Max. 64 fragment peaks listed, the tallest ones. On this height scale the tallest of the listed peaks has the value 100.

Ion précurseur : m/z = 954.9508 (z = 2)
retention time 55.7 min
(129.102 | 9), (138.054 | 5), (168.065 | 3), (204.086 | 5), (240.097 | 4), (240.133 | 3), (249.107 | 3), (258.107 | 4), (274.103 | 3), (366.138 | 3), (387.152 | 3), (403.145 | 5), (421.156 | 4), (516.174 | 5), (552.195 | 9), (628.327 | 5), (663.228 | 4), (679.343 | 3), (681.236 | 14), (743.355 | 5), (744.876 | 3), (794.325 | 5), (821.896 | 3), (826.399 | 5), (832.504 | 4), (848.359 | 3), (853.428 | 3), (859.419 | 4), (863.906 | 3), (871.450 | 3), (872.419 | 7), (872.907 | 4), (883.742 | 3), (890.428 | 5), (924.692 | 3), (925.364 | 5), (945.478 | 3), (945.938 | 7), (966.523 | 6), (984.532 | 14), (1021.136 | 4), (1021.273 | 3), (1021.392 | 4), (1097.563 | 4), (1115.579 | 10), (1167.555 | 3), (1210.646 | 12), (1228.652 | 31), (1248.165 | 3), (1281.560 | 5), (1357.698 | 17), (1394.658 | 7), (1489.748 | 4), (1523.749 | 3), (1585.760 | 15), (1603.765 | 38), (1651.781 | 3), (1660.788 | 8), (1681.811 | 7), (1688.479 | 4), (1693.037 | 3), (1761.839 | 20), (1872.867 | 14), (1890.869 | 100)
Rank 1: EQEKIDKLMIEMDGTE [99%]
Mods: none | Calculated monoisotopic mass: 1907.8856 Da | Precursor error: +0.7 ppm | Taxon: Bos taurus | Measured neutral mass: 1907.887 Da | Order not fixed by the main ion series: none
Peak identities: 1603.765 -> b13+; 1228.652 -> b10+; 1761.839 -> b15+; 1357.698 -> b11+; 1585.760 -> b13-H2O+; 984.532 -> b8+; 681.236 -> y6+; 1210.646 -> b10-H2O+; 1115.579 -> b9+; 552.195 -> y5+; 1660.788 -> b14+; 872.419 -> b15-H2O++; 1394.658 -> y12+; 945.938 -> precursor-H2O++; 966.523 -> b8-H2O+; 743.355 -> b6+; 925.364 -> y8+; 628.327 -> b5+; 890.428 -> y15++; 1281.560 -> y11+; 403.145 -> y4-H2O+; 794.325 -> y7+; 826.399 -> y14++; 240.097 -> b2-H2O+; 872.907 -> b15-NH3++; 1097.563 -> b9-H2O+; 258.107 -> b2+; 663.228 -> y6-H2O+; 421.156 -> y4+; 821.896 -> b14-H2O++; 1651.781 -> y14+; 871.450 -> b7+; 387.152 -> b3+; 249.107 -> y2+; 853.428 -> b7-H2O+; 274.103 -> internal DGT; 744.876 -> b12++

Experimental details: The sample is from Bos taurus. A protease was not used on the sample before the peptides were measured.